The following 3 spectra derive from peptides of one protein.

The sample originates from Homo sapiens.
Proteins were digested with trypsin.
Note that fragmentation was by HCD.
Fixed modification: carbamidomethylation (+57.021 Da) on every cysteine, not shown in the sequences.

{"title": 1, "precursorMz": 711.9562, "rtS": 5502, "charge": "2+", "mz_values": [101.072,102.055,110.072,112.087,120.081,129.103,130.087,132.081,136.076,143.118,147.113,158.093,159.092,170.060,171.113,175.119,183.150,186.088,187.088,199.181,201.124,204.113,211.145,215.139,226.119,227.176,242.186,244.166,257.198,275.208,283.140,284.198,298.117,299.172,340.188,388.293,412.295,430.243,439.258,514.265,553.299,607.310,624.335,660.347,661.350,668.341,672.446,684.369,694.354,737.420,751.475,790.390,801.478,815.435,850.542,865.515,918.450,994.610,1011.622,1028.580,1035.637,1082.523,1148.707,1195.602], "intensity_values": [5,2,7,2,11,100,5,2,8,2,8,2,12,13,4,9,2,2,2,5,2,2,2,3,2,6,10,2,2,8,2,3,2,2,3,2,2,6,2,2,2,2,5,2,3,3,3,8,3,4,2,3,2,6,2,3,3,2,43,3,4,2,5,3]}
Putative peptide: LGLKPLEVNAIKK - very strong
Interpreted peaks: y_1-H2O = 129.103, y_9 = 1011.622, y_1 = 147.113, y_2 = 275.208, y_1-NH3 = 130.087, internal PLEVNA = 624.335, b_11 = 1148.707, b_2 = 171.113, b_3 = 284.198, internal PLE = 340.188, y_6 = 672.446, internal PLEV = 439.258, immonium E = 102.055, internal NAI = 299.172, y_7 = 801.478, b_8 = 850.542, internal PLEVN = 553.299, y_3 = 388.293, y_2-H2O = 257.198, a_2 = 143.118, b_7 = 751.475, b_4 = 412.295

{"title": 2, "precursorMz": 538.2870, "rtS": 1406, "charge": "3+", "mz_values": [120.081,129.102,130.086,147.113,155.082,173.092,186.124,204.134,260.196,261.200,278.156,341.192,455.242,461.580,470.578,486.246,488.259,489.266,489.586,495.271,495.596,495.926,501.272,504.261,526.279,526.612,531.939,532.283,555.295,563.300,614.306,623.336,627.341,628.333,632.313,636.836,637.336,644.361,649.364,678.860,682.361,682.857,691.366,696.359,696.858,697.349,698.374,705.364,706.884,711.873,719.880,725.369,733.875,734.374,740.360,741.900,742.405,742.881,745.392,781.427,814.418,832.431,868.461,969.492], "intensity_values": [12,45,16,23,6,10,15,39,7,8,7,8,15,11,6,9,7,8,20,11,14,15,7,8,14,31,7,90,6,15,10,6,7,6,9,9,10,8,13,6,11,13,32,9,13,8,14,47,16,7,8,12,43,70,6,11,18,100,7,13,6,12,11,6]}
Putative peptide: EAFRQLSHRFHGK - very strong
Interpreted peaks: prec-H2O³⁺ = 532.283, b_12²⁺ M+1 = 734.374, b_11²⁺ = 705.364, y_1-H2O = 129.102, b_12²⁺ = 733.875, y_2 = 204.134, y_1 = 147.113, y_12²⁺ = 742.405, y_1-NH3 = 130.086, y_11²⁺ = 706.884, b_9²⁺ = 563.300, y_2-H2O = 186.124, y_11-NH3²⁺ = 698.374, b_11-NH3²⁺ = 696.858, y_6 = 781.427, b_7 = 832.431, immonium F = 120.081, b_12-NH3²⁺ = 725.369, y_7 = 868.461, y_12³⁺ = 495.271, b_5-H2O = 614.306, a_2 = 173.092, b_10²⁺ M+1 = 637.336, b_5 = 632.313, b_11-H2O²⁺ = 696.359, b_10²⁺ = 636.836, b_4-H2O = 486.246, y_5 = 644.361, b_4 = 504.261, y_3 = 341.192, y_5-NH3 = 627.341, b_6 = 745.392, y_4 = 488.259, b_8 = 969.492, b_7-H2O = 814.418, y_9²⁺ = 555.295

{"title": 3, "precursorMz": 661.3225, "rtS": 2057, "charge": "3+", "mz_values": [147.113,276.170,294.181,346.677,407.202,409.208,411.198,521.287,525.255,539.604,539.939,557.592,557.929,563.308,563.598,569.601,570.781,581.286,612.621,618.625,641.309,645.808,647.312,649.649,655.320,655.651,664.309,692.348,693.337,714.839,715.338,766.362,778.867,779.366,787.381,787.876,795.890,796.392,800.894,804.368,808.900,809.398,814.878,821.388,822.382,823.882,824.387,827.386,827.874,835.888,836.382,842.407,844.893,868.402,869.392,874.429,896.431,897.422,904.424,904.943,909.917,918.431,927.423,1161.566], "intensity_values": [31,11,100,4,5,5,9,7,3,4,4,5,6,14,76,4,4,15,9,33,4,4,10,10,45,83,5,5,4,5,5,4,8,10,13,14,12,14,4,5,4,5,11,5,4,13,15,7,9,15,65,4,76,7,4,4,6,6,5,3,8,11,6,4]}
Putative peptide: YSRREEYRGFTQDFK - very strong
Interpreted peaks: y_2 = 294.181, prec-NH3³⁺ = 655.651, b_13²⁺ = 844.893, b_13-NH3²⁺ = 836.382, prec-H2O³⁺ = 655.320, y_1 = 147.113, b_13-H2O²⁺ = 835.888, y_7-H2O = 824.387, y_9²⁺ = 581.286, b_4 = 563.308, b_12²⁺ M+1 = 787.876, b_12²⁺ = 787.381, y_2-H2O = 276.170, b_14²⁺ = 918.431, b_12-NH3²⁺ M+1 = 779.366, b_6²⁺ = 411.198, b_14-NH3²⁺ = 909.917, b_12-NH3²⁺ = 778.867, b_11-NH3²⁺ M+1 = 715.338, b_5 = 692.348, b_10-NH3²⁺ = 664.309, b_6-NH3 = 804.368, b_11-NH3²⁺ = 714.839, b_6 = 821.388, y_3 = 409.208, b_3 = 407.202, b_5²⁺ = 346.677, y_7 = 842.407, y_9 = 1161.566, b_8²⁺ = 570.781, y_10²⁺ = 645.808

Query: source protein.
U4/U6.U5 tri-snRNP-associated protein 1 (SART1, O43290).

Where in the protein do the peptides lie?
LGLKPLEVNAIKK (130-142), YSRREEYRGFTQDFK (685-699), EAFRQLSHRFHGK (724-736).

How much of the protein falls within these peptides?
Coverage by residue: 41 of 800 (5%).